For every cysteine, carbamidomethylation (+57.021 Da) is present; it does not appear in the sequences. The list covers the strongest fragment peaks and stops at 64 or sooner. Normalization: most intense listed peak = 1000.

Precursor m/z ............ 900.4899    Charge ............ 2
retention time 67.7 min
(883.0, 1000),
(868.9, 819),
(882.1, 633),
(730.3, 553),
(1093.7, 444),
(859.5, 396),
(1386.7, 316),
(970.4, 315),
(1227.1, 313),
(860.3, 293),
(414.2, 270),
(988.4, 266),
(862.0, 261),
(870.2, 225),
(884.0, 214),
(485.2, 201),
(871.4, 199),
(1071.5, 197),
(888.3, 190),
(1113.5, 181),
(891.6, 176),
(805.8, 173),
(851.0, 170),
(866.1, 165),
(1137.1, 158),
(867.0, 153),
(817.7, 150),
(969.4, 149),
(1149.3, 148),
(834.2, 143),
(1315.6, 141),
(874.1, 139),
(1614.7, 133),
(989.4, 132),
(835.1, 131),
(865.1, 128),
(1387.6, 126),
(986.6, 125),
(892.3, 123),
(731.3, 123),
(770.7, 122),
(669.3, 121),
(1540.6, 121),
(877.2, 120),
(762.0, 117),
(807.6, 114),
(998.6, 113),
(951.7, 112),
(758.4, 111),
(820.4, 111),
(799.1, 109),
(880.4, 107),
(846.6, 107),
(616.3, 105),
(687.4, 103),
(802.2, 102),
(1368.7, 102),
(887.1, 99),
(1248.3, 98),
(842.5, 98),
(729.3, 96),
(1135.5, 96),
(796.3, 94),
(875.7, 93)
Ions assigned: b4 or y4 (414.2), y5 (485.2), b6 (616.3), y7 (669.3), b7 (729.3), parent-H2O²⁺ (891.6), y10 (970.4), a10 (988.4), y11 (1071.5), b11-H2O (1113.5), b13 (1315.6), y14-H2O or b14-H2O (1368.7), y14 (1386.7), y14 M+1 (1387.6), b16 (1540.6)
Likeliest peptide: SNVITTITADDLAAPGLK
Assignment confidence: likely, 70%
Also possible: anything else (long shot, 30%)
Measured neutral mass: 1798.965 Da

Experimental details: The digesting enzyme was trypsin. MS2 fragmentation method: CID. Fragment m/z values are accurate only to about 0.5.